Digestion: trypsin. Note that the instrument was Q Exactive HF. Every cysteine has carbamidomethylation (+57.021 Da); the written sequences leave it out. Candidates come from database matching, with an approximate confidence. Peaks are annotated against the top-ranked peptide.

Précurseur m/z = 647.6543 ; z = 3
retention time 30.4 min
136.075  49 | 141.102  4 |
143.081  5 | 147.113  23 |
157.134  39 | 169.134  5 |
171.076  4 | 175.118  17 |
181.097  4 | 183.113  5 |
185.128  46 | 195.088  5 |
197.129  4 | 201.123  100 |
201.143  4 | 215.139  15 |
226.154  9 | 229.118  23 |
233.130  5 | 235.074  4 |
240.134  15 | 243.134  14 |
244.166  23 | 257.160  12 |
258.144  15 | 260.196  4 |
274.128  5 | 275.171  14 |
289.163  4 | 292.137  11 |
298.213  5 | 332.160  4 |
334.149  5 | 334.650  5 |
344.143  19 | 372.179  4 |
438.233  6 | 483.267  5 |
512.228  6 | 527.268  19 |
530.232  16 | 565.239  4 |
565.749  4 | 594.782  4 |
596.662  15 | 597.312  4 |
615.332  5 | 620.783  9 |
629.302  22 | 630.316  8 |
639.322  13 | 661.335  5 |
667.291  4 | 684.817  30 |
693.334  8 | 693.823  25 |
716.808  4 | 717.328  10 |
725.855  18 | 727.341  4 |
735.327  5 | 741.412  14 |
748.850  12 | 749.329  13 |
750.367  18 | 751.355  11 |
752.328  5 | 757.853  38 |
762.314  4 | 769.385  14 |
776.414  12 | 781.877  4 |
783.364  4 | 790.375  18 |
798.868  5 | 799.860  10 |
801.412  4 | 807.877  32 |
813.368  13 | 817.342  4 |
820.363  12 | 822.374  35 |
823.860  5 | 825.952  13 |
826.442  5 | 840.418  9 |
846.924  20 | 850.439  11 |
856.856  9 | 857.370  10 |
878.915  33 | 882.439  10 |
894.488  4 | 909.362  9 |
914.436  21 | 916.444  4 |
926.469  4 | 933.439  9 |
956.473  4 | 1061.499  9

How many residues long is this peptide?
Length: 16 residues.

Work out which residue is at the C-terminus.
Lysine, i.e. K.

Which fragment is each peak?
ion	m/z
y1	147.113
a2	157.134
b2	185.128
y2-H2O	257.160
y2-NH3	258.144
y2	275.171
b3	298.213
int(LEE)	372.179
y4	483.267
y10^2	629.302
y11-CH4SO^2	661.335
y11-NH3^2	684.817
y11^2	693.334
y12-CH4SO^2	725.855
y12-H2O^2	748.850
y12^2	757.853
y13-CH4SO^2	790.375
y13^2	822.374
y14-CH4SO^2	846.924
y14^2	878.915
y15-CH4SO^2	882.439
y15^2	914.436

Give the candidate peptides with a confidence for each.
LALEEQM[Oxidation]DQLRDAHQK (prob. 0.99)

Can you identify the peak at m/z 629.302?
mz=629.302; ion=y10^2; description=the last 10 residues (MDQLRDAHQK), charge 2+

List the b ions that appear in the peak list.
b2 and b3.

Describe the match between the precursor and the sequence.
Computed m/z 647.6547, giving -0.6 ppm error.

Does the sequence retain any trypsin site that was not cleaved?
Cleavage was missed after R11, for a total of 1.